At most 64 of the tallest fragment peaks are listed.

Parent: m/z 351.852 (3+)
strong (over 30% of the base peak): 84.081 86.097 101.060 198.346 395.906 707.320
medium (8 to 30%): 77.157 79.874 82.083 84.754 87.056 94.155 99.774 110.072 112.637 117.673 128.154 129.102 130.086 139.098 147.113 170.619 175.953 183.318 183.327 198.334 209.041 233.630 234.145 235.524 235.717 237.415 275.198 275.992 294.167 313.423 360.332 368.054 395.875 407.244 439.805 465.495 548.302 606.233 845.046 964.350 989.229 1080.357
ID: RHPDSNLSK
Probability: 99%
Mods: none; Chemical formula: C43H72N16O15; Cleavages seen: 5 of 8; Source protein: Tar DNA-binding protein, putative (G4LY23); Order not shown by the fragments: R1-H2, P3-D4, S5-N6
Fragment ions: {"y1": 147.113, "y2": 234.145, "y5": 548.302, "b2": 294.167, "b6": 707.320, "y1-H2O": 129.102, "y1-NH3": 130.086, "imm K-NH3": 84.081, "imm L/I": 86.097, "imm N": 87.056, "imm H": 110.072}

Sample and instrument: The sample under study is from Schistosoma mansoni. Sample details: material: esophageal fragment; time: adult, 45 days after mouse infection. The peptides come from proteins digested with trypsin.